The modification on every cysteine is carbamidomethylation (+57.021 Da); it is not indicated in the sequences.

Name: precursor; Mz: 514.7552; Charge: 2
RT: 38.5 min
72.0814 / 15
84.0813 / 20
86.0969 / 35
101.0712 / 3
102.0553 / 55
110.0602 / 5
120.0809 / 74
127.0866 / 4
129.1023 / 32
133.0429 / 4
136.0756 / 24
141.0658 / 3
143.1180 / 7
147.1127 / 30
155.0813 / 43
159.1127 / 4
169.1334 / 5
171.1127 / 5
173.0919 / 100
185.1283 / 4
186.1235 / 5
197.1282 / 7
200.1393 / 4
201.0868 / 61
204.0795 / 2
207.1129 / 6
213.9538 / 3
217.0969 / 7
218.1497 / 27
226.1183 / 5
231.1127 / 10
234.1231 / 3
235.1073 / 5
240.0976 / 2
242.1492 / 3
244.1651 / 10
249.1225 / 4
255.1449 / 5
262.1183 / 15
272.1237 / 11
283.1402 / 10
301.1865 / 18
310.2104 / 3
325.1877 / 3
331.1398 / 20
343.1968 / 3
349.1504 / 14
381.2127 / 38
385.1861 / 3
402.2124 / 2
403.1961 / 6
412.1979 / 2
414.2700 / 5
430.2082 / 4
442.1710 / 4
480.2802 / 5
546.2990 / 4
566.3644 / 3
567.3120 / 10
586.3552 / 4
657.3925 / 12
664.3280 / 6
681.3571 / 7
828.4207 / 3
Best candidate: AEFNSVYAK (99%)
Backbone bonds with an ion: 7 of 8
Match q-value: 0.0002
Precursor neutral mass: 1027.496 Da
Peptide ends: one end was not made by the enzyme
Order taken from the database: A1-E2
Fragment annotation:
* 72.0814 = imm V
* 84.0813 = imm K-NH3
* 102.0553 = imm E
* 120.0809 = imm F
* 129.1023 = y1-H2O
* 136.0756 = imm Y
* 147.1127 = y1
* 173.0919 = a2
* 200.1393 = y2-H2O
* 201.0868 = b2
* 207.1129 = int. YA-CO
* 218.1497 = y2
* 234.1231 = int. FN-CO
* 235.1073 = int. YA
* 262.1183 = int. FN
* 331.1398 = int. FNS-H2O
* 349.1504 = int. FNS
* 381.2127 = y3
* 480.2802 = y4
* 567.3120 = y5
* 664.3280 = y6-NH3
* 681.3571 = y6
* 828.4207 = y7

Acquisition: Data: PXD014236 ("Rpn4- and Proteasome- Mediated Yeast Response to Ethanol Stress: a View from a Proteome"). The sample analysed here came from Saccharomyces cerevisiae. Baker's yeast strains (wild type, RPN4 deletion, and reduced-proteasome PRE1 promoter mutant) were exposed briefly to ethanol. The proteomes were compared to see how the ubiquitin-proteasome system and Rpn4 shape the ethanol stress response. Conditions of this sample: medium: YPD. The digesting enzyme was trypsin. Instrument for these spectra: Q Exactive HF.